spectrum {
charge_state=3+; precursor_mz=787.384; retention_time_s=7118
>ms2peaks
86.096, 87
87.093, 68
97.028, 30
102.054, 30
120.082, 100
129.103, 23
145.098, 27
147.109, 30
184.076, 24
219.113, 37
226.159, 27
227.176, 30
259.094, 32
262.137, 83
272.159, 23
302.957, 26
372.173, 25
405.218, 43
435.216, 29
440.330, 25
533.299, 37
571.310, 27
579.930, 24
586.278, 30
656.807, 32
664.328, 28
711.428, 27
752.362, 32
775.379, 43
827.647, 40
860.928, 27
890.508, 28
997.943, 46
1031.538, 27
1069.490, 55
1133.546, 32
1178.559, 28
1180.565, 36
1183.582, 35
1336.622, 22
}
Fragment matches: immonium L/I at 86.096, immonium E at 102.054, immonium F at 120.082, y1+ at 147.109, y2+ at 262.137, SLA internal at 272.159, LEE internal at 372.173, y5+ at 533.299, b5-H2O+ at 586.278, y6+ at 664.328, y9+ at 1069.490, b10+ at 1178.559, prec++ at 1180.565
Match: FDIDLLENFALEEFMSLADK
Confidence: fairly confident
Modified residues: none | Calculated mass: 2359.1294 Da | Intensity explained: 41% | Cleavages seen: 6 of 19 | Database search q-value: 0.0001 | From protein: Zinc ribbon-containing protein (MEALZ_3400, G4SUB4) | Position in protein: 83-102 | Protein's organism: Methylotuvimicrobium alcaliphilum | Neutral mass: 2359.130 Da | Residues the ladder does not order: F1-A10, E12-F14, S16-A18

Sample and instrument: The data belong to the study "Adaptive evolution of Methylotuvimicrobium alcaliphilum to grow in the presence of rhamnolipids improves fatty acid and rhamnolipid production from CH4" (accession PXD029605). The specimen is from Methylotuvimicrobium alcaliphilum 20Z. Experimental condition: material: cells; medium: Pi medium with methane. Protease used: trypsin. Note that the instrument was 6550 iFunnel Q-TOF LC/MS.